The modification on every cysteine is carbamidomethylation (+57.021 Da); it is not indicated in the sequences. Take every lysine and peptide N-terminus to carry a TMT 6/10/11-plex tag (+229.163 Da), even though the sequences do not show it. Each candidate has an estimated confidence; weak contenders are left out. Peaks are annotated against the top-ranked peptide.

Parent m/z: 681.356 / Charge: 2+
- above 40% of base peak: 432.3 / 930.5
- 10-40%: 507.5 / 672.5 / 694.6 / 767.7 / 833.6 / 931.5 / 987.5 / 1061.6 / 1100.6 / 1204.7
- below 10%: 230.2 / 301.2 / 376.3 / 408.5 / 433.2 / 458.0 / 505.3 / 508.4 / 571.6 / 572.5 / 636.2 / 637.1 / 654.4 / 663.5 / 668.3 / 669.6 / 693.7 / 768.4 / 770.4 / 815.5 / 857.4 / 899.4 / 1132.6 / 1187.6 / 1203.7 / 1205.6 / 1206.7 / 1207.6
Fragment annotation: 432.3 = y4 | 694.6 = y6 +FD | 857.4 = y7 +Y | 1061.6 = y9 +GF | 301.2 = b1 +A | 505.3 = b3 +GF | 668.3 = b4 +Y | 815.5 = b5 +F | 930.5 = b6 +D | 987.5 = b7 +G | 1100.6 = b8 +I | 1187.6 = b9 +S | 672.5 = p-H2O 2+ | 433.2 = y4 isotope | 931.5 = b6 isotope
Top candidate: AGFYFDGISR
Match probability: 99%
Lower-ranked matches: none
Modifications: only the fixed ones
Theoretical neutral mass: 1360.6978 Da
Cleavages seen: 8 of 9
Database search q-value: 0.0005
Source protein: Fibulin-1 (Fbln1, Q08879)
Location: 388-397
Protein's organism: Mus musculus
Observed mass: 1360.697 Da
Residues the ladder does not order: G2-F3

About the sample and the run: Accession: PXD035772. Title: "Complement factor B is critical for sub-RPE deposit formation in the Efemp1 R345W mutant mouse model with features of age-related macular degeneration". Origin (species): Mus musculus. Peptides were generated by digestion with trypsin. Measured on Orbitrap Fusion Lumos (CID). Expect fragment mass errors of up to 0.5 m/z.